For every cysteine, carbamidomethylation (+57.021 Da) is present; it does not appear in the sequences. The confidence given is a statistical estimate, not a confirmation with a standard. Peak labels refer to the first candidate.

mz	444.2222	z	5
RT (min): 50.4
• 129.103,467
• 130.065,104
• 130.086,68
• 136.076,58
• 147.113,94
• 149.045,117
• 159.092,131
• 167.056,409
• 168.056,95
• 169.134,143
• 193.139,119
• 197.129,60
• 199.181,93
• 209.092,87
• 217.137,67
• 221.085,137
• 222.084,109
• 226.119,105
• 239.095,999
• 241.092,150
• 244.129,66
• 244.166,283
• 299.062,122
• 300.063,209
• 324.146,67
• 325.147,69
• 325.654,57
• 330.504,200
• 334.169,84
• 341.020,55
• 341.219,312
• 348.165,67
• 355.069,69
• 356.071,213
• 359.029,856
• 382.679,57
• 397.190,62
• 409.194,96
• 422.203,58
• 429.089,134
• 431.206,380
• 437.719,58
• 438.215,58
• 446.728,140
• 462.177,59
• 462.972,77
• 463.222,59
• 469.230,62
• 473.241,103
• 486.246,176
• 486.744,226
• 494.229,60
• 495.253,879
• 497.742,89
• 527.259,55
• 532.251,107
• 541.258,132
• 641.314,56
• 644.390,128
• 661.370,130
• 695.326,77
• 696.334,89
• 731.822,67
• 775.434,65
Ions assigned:
y1 147.113
y2 244.166
y3 341.219
y8²⁺ 446.728
y9²⁺ 495.253
b2 244.129
b5 695.326
b5²⁺ 348.165
b7²⁺ 469.230
b8²⁺ 497.742
b9²⁺ 541.258
y1-H2O 129.103
y1-NH3 130.086
y8-H2O²⁺ 437.719
y8-NH3²⁺ 438.215
y9-H2O²⁺ 486.246
y9-NH3²⁺ 486.744
y13-H2O²⁺ 696.334
b2-H2O 226.119
b9-H2O²⁺ 532.251
immonium W 159.092
Match: DKQWHLEGSFPVLATEPPK with a potassium ion in place of a proton (+37.956 Da); the site is not settled
Confidence: fairly confident, 90%
Species: Homo sapiens

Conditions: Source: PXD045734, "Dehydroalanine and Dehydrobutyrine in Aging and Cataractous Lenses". Taxonomy: Homo sapiens. Conditions of this sample: material: lens fiber cells; extract: urea-insoluble fraction; lens region: inner nucleus. Digestion of the proteins employed trypsin. Fragment spectra were generated by HCD and measured on Q Exactive.